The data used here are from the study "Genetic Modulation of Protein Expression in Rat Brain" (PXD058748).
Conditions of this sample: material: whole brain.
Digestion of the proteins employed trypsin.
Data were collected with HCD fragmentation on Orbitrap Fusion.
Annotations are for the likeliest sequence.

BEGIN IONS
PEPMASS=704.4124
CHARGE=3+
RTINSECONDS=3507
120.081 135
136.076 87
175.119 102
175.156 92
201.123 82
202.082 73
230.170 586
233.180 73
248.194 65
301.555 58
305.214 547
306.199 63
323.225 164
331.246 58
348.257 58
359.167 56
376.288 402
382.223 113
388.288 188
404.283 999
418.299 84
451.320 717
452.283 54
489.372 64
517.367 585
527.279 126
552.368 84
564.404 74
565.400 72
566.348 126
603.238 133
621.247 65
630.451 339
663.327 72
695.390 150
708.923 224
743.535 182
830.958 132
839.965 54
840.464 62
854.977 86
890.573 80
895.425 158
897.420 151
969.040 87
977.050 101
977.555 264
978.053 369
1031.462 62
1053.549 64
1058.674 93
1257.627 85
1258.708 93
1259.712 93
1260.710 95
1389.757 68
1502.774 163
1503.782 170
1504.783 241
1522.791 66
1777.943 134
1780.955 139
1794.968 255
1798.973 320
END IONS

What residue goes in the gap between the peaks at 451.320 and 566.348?
That is a gap of 115.028, so it matches aspartate (D) (residue mass 115.027).

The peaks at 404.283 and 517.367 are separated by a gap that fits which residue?
The gap equals 113.084 and corresponds to leucine or isoleucine (L/I), which has a residue mass of 113.084.

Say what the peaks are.
* 451.320 = y1 +K(tmtpro)
* 566.348 = y2 +D
* 695.390 = y3 +E
* 1053.549 = y6 +RSD
* 527.279 = y6^2
* 404.283 = b1 +(tmtpro)-V
* 517.367 = b2 +I
* 630.451 = b3 +I
* 743.535 = b4 +L
* 1058.674 = b7 +SLD
* 708.923 = b10^2 +RSD
* 830.958 = b12^2 +ED
* 376.288 = a1
* 489.372 = a2
* 359.167 = internal-DRS
* 305.214 = intact tag

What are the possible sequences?
(tmtpro)-VIILSLDRSDEDK(tmtpro) (high)

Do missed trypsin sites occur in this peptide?
1, after R8.

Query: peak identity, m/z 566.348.
You are looking at y2 at m/z 566.348, which corresponds to the last 2 residues (DK), charge 1+.

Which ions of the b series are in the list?
b1, b2, b3, b4, b7, b10 and b12.

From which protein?
Eukaryotic translation initiation factor 4 gamma 2 (Eif4g2, A0ABZ3NNC4), residues 584 to 596; number of other genes with the same peptide: 3.